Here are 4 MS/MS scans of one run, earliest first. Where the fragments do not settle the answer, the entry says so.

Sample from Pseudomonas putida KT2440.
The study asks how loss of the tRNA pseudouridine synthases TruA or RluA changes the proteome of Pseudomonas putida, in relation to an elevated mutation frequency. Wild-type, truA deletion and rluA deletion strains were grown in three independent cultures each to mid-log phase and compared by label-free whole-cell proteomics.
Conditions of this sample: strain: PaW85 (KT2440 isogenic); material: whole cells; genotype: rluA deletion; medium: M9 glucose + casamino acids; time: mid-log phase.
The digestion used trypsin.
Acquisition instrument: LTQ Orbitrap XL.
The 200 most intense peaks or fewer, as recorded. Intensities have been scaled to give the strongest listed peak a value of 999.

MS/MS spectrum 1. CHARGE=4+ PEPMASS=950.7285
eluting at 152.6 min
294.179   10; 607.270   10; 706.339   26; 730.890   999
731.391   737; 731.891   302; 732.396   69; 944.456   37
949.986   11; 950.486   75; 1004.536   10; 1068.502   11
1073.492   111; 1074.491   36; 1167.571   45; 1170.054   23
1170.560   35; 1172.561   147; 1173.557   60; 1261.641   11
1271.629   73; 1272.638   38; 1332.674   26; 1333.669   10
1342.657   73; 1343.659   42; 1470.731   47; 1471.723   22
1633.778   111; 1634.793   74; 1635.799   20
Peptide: unassigned
Observed mass: 3798.885 Da

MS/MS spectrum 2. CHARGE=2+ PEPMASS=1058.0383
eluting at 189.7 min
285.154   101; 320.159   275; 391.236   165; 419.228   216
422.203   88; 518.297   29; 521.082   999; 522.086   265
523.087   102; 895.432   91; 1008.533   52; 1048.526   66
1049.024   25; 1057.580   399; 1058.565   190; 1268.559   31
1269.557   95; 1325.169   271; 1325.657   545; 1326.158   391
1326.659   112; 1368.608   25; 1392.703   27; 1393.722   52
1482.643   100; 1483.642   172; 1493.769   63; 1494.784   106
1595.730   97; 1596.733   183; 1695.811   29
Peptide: QGVATYTGDVIITQGSMMIK isolated at M+2 [high]
Theoretical neutral mass: 2112.0595 Da
Source protein: Lipopolysaccharide export system protein LptA (lptA, Q88P98)
Species: Pseudomonas putida
Observed mass: 2114.062 Da (M+2 peak)
Ion assignments: 285.154: b3, 391.236: y3, 895.432: y8, 1008.533: y9, 1048.526: precursor-NH3^2+, 1049.024: precursor-NH3^2+ 13C, 1392.703: y13, 1493.769: y14, 1494.784: y14 13C

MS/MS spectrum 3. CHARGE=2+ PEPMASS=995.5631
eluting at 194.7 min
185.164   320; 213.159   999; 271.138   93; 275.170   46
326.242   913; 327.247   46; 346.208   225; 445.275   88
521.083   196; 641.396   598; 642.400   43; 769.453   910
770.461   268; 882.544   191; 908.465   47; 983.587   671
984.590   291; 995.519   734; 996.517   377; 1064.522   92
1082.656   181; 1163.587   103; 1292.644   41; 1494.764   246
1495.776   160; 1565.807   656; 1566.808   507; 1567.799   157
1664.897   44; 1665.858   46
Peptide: VLLVAN[Ammonia-loss]GEEVTIGAPVVAGAK [moderate]
Observed mass: 1989.112 Da
Ion assignments: 185.164: a2, 213.159: b2, 275.170: y3, 326.242: b3, 327.247: b3 13C, 346.208: y4, 445.275: y5, 641.396: y7, 642.400: y7 13C, 769.453: y9, 770.461: y9 13C, 882.544: y10, 908.465: b9, 983.587: y11, 984.590: y11 13C, 1082.656: y12, 1494.764: y16, 1495.776: y16 13C, 1565.807: y17, 1566.808: y17 13C, 1567.799: y17 13C2, 1664.897: y18

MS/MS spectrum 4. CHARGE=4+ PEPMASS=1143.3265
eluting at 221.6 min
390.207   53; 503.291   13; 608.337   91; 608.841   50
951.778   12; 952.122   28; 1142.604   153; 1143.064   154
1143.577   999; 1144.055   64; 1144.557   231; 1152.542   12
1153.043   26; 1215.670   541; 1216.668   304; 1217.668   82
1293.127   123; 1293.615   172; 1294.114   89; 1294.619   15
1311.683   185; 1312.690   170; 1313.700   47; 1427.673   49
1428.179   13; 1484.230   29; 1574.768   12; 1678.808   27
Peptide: FADKESHQVFIEPEGLNTHELYPNGISTSLPFDVQLELVR isolated at M+1 [very low]; FADKESHQVFIEPEGLNTHELYPN[Deamidated]GISTSLPFDVQLELVR [very low]
Observed mass: 4569.277 Da (M+1 peak)
Ion assignments (first sequence): 608.337: y10^2+, 608.841: y10^2+ 13C, 951.778: b25^3+, 1215.670: y10, 1216.668: y10 13C, 1217.668: y10 13C2, 1293.127: b22^2+